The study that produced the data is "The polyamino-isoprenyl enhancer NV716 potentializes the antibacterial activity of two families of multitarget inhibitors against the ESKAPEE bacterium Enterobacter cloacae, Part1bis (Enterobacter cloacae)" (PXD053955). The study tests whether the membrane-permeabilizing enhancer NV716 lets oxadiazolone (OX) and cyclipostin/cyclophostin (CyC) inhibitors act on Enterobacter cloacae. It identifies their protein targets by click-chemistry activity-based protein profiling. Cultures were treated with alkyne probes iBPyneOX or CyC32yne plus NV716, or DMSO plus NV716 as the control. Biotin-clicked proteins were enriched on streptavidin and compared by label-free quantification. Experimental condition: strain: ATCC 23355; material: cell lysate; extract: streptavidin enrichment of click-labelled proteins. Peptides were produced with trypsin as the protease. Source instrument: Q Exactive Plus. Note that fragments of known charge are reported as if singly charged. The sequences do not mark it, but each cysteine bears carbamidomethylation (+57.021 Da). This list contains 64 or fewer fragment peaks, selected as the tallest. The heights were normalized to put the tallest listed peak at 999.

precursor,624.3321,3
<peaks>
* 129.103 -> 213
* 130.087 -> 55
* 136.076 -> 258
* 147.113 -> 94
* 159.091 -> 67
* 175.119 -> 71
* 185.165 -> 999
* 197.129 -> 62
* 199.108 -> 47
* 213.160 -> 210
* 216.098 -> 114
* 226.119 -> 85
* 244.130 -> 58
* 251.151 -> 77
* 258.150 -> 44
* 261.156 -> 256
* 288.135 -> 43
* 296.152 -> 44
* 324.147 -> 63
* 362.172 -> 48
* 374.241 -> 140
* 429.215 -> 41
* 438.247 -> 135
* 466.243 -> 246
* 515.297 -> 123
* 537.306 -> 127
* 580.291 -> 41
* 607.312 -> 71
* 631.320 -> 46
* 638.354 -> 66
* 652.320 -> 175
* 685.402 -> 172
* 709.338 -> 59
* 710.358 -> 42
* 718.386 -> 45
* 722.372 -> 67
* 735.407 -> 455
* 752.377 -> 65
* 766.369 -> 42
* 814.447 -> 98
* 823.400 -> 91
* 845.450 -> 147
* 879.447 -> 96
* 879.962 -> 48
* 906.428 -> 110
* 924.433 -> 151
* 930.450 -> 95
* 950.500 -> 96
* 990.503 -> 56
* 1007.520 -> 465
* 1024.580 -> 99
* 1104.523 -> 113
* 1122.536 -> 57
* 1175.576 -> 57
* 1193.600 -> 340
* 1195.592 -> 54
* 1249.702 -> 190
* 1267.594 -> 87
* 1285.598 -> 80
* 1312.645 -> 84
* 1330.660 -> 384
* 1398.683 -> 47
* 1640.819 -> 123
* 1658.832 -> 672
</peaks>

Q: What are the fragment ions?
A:
- 129.103: y1-H2O
- 130.087: y1-NH3
- 136.076: Imm-Y
- 147.113: y1
- 159.091: Imm-W
- 185.165: a2
- 199.108: TP internal
- 213.160: b2
- 216.098: SQ internal
- 244.130: y2-NH3
- 251.151: LH internal
- 261.156: y2
- 296.152: HW-CO internal
- 324.147: HW internal
- 362.172: PTY internal
- 374.241: y3
- 466.243: SQLH internal
- 537.306: y4
- 638.354: y5
- 718.386: y6-NH3
- 722.372: y13(2+)
- 735.407: y6
- 879.447: y16(2+)
- 879.962: y16(2+) 13C
- 950.500: y9
- 1007.520: y10
- 1193.600: y11
- 1312.645: y12-H2O
- 1330.660: y12
- 1640.819: y15-H2O
- 1658.832: y15

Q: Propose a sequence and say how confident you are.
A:
1) LVSQLHWGGGTPTYLNK (prob. 0.99)

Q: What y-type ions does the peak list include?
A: y1, y2, y3, y4, y5, y6, y9, y10, y11, y12, y13, y15 and y16.